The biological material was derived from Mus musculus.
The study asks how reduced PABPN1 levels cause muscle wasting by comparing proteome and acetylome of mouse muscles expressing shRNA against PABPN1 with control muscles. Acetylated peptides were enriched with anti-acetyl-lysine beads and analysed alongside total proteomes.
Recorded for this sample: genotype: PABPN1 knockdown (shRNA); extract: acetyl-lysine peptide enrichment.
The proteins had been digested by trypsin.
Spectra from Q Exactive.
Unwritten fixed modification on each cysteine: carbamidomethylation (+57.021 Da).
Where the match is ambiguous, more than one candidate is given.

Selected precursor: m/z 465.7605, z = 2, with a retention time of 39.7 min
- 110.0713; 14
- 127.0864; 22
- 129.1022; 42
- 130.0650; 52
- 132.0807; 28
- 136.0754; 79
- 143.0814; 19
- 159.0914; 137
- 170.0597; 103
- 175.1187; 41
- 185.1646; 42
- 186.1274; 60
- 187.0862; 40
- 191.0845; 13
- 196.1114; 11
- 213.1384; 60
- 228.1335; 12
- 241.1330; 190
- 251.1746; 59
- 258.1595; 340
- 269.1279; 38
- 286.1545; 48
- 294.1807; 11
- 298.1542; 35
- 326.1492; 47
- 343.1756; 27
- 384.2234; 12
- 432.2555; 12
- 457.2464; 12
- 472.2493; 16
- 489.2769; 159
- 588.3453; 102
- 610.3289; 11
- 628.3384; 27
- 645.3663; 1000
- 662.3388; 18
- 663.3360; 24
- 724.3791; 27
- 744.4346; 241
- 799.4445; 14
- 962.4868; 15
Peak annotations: 175.1187 y1, 432.2555 y3, 489.2769 y4, 588.3453 y5, 645.3663 y6, 744.4346 y7, 286.1545 b2, 343.1756 b3, 472.2493 y4-17, 628.3384 y6-17, 258.1595 a2, 457.2464 precursor-17^2, 228.1335 int. GK[Acetyl], 384.2234 int. GVGK[Acetyl], 159.0914 W immonium
Suggested sequence: WVGVGK[Acetyl]SR [very strong, 99%]
Modified residues: acetylation on K6
Formula: C42H67N13O11
Bonds covered: 6 of 7
Source protein: Adenylosuccinate synthetase isozyme 1 (Adss1, P28650)
Position in protein: 443-450
Taxon: Mus musculus
Precursor neutral mass: 929.506 Da